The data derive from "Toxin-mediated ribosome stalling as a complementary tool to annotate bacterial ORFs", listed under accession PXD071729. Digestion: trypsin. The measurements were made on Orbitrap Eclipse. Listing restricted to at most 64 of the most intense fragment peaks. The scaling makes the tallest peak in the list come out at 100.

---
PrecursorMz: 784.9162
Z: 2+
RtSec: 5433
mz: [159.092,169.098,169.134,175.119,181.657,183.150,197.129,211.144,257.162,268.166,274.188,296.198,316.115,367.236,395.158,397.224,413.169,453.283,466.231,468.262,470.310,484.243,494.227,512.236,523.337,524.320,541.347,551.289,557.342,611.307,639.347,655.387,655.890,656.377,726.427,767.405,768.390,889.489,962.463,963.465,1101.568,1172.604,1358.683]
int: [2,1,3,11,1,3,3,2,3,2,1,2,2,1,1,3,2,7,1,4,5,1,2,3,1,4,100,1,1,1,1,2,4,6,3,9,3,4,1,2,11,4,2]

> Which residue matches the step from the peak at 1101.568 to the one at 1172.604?
The interval measures 71.036 and matches alanine (A), residue mass 71.037.

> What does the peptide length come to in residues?
Residues: 14.

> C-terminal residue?
That is arginine (R).

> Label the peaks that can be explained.
175.119: y1, 274.188: y2, 726.427: y7, 889.489: y8, 1101.568: y10, 551.289: y10(2+), 1172.604: y11, 1358.683: y12, 211.144: b2, 397.224: b3, 468.262: b4, 257.162: y2-NH3, 183.150: a2, 159.092: Imm-W

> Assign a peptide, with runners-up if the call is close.
PLWAPDYPVGAQVR
Posterior probability: 99%

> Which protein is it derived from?
Bifunctional lipase/adenylate cyclase LipJ (lipJ, O07732), residues 140 to 153.

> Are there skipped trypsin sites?
No.

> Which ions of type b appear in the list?
b2, b3 and b4.